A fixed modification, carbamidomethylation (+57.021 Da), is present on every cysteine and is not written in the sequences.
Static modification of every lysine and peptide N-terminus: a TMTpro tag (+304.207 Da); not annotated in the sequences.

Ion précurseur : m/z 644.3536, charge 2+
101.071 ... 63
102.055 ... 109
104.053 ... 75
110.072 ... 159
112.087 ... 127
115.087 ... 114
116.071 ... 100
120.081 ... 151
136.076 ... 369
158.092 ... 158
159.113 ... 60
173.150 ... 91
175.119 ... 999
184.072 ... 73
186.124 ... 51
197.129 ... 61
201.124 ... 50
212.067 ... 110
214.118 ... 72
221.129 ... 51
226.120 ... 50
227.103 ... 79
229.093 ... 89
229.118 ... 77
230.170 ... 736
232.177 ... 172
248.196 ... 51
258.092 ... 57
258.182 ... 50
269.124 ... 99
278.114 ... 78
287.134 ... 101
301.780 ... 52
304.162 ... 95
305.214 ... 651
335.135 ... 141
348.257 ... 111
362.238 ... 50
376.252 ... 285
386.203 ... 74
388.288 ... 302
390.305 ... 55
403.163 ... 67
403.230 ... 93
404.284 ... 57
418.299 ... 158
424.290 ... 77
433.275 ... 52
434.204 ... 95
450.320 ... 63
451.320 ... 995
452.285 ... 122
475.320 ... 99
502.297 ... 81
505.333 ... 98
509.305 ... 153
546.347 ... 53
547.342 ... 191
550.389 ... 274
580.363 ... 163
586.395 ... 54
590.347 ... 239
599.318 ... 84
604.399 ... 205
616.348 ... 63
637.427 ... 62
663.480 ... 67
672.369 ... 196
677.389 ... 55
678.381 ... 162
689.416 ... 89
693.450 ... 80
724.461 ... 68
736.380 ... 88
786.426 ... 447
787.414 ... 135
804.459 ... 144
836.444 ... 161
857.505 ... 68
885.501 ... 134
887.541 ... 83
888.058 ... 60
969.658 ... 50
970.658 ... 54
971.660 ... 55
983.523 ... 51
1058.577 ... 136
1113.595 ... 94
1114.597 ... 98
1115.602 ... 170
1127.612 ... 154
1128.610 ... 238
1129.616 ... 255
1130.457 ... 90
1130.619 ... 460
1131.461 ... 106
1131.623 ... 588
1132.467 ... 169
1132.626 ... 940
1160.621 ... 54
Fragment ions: 175.119 y1; 304.162 y2; 403.230 y3; 502.297 y4; 616.348 y5; 452.285 b1; 509.305 b2; 672.369 b3; 1113.595 b7; 158.092 y1-NH3; 287.134 y2-NH3; 386.203 y3-NH3; 599.318 y5-NH3; 424.290 a1; 335.135 int(GYN); 434.204 int(GYNV); 102.055 Imm-E; 112.087 Imm-R-NH3; 120.081 Imm-F; 136.076 Imm-Y; 305.214 cleaved tag; 1114.597 b7 iso1
Candidate peptides:
1. FGYNVVER (prob. 99%)
Precursor mass error: -1.3 ppm | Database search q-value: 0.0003 | Measured neutral mass: 1286.693 Da

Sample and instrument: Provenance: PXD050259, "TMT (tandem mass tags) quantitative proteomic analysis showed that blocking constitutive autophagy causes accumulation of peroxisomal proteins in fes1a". The analysed material came from Arabidopsis thaliana. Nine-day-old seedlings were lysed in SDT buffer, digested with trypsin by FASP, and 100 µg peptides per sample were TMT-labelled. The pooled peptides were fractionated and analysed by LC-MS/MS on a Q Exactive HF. Conditions of this sample: material: seedlings; medium: MS solid medium. Proteins were cut into peptides with trypsin. Acquisition: HCD on Q Exactive HF.